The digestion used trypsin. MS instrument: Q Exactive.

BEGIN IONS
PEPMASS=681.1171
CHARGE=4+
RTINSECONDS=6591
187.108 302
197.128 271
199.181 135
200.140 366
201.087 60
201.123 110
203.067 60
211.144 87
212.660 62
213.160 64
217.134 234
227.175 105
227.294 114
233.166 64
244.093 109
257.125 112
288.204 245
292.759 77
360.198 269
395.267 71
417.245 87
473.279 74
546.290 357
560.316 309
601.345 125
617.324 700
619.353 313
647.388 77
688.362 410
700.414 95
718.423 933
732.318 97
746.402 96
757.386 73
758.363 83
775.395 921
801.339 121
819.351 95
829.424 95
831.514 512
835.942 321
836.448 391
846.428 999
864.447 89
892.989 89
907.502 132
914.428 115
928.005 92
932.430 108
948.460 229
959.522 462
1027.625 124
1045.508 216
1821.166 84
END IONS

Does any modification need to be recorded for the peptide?
Negative.

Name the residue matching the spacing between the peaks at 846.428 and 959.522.
For a gap of 113.094, the match is leucine or isoleucine (L/I), with residue mass 113.084.

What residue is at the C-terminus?
Arginine, R.

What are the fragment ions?
288.20 is y2, 417.25 is y3, 546.29 is y4, 617.32 is y5, 688.36 is y6, 775.40 is y7, 846.43 is y8, 959.52 is y9, 619.35 is b6, 718.42 is b7, 831.51 is b8, 1027.63 is b10, 757.39 is y7-H2O, 758.36 is y7-NH3, 601.35 is b6-H2O, 700.41 is b7-H2O, 197.13 is int. PV, 199.18 is int. II-CO, 201.09 is int. AE, 201.12 is int. TV, 211.14 is int. IP, 213.16 is int. VI, 227.18 is int. II, 244.09 is int. NE, 473.28 is int. IPVY, 647.39 is int. PHLTVV, 732.32 is int. PVYNEE

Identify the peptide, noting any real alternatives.
* APHLTVVIPVYNEESIIASAAEELR: 0.99

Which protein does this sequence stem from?
Glycosyl transferase, group 2 family protein (MXAN_1944, Q1DAZ1), residues 2 to 26.